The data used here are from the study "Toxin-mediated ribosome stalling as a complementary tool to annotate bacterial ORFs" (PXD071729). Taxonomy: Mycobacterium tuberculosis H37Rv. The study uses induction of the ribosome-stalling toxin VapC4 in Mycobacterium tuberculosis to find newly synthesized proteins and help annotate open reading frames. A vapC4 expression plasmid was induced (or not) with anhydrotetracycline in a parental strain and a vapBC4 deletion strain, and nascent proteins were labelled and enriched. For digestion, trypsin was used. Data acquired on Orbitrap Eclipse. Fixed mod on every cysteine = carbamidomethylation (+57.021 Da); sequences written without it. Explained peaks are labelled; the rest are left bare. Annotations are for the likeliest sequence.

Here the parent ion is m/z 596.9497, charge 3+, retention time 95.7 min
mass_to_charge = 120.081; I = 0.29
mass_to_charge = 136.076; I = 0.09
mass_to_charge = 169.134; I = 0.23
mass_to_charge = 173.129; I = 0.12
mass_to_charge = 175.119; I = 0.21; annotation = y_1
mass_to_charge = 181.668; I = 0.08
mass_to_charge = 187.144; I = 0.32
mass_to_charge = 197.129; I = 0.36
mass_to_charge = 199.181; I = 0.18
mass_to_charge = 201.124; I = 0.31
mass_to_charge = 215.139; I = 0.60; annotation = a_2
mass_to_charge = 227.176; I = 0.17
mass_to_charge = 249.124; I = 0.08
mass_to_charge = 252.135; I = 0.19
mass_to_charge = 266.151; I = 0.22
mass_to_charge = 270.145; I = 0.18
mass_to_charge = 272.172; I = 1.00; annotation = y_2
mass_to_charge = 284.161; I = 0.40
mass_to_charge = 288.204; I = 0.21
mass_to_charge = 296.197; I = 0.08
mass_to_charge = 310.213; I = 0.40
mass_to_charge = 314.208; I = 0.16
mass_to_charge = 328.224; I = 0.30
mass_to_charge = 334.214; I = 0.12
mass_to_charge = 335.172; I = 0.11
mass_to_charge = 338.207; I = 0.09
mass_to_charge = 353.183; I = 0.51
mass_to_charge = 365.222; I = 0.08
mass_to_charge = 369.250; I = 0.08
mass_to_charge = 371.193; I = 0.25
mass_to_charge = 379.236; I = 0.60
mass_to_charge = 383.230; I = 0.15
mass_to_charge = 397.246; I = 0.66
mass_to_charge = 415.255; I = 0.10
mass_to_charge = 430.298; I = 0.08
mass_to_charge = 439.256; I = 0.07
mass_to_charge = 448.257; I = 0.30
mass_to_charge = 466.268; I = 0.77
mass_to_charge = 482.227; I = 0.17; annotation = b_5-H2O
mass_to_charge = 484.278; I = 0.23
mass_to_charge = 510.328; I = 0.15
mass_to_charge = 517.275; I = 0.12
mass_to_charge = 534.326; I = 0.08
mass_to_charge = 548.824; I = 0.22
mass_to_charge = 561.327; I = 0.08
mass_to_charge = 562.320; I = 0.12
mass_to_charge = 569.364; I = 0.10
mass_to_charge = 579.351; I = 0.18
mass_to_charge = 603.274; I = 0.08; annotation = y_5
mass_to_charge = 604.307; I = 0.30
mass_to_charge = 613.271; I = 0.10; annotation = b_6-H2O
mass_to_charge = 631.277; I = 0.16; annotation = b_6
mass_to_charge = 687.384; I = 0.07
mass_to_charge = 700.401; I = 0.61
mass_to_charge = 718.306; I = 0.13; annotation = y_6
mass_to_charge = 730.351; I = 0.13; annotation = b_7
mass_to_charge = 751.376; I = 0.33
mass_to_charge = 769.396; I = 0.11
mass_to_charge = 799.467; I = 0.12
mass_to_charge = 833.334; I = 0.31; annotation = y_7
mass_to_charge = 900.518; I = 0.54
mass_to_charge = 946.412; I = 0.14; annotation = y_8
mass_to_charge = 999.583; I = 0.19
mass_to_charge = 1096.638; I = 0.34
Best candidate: ELDAAMVLIDDESDPR
Est. probability: 99%
Modified residues: none; Molecular formula: C74H121N19O30S; Error: +1.4 ppm; Matched intensity: 20%; Backbone bonds with an ion: 8 of 15; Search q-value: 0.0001